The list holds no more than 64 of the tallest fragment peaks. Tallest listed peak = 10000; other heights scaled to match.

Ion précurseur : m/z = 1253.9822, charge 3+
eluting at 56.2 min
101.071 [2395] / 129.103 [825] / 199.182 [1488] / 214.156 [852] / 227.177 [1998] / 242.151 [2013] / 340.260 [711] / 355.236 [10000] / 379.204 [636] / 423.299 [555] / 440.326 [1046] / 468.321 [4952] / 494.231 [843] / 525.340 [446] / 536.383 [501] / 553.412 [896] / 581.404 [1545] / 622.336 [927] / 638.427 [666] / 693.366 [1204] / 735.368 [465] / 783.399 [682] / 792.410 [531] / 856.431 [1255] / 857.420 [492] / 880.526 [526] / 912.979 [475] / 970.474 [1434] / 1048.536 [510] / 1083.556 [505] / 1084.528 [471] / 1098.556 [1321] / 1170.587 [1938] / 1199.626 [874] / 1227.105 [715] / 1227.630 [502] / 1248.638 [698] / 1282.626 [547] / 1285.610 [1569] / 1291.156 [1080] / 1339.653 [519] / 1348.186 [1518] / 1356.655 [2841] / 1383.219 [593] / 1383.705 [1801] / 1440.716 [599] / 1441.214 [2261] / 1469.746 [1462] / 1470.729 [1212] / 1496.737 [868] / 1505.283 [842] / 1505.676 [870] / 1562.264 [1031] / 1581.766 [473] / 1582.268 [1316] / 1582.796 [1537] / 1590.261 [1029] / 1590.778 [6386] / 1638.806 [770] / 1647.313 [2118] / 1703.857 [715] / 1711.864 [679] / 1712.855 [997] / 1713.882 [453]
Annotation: b3 = 355.236 | b4 = 468.321 | y12 = 1356.655 | immonium Q = 101.071 | LQ internal = 242.151 | b2 = 227.177 | y10 = 1170.587 | y11 = 1285.610 | b5 = 581.404 | a2 = 199.182 | y13 = 1469.746 | y8 = 970.474 | y29-17^2+ isotope = 1582.268 | y7 = 856.431 | y6 = 693.366 | a4 = 440.326 | y29^2+ = 1590.261 | y15 isotope = 1712.855 | a5 = 553.412 | LQ-28 internal = 214.156 | y4 = 494.231 | y1-18 = 129.103 | y14-17^2+ = 783.399 | y15 = 1711.864 | b6 = 638.427 | y3 = 379.204 | y26^2+ = 1440.716 | b8 = 880.526 | y19^2+ = 1048.536 | y9 = 1083.556 | y16^2+ = 912.979 | y29-17^2+ = 1581.766 | y13^2+ = 735.368
Best hit: LLQILGNQDANQQEVAEAIELLADSINYAKDTMK, 99%
Mods: none; Molecular formula: C162H267N43O57S; Theoretical neutral mass: 3758.9037 Da; Order not fixed by the main ion series: N7-Q8, D9-V15, A16-A18, E20-L21, A29-K30, T32-K34

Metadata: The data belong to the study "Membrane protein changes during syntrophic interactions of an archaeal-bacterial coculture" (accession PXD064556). The study's record names Nitratidesulfovibrio vulgaris str. Hildenborough and Methanococcus maripaludis S2. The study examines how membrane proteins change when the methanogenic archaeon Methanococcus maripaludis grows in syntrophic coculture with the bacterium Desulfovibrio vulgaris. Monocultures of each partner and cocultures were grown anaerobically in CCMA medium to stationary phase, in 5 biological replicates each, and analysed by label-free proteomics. Sample conditions: material: whole cells; medium: CCMA medium, anaerobic, 37 °C; time: stationary phase. Digestion of the proteins employed trypsin. Acquired on Orbitrap Exploris 480 with HCD.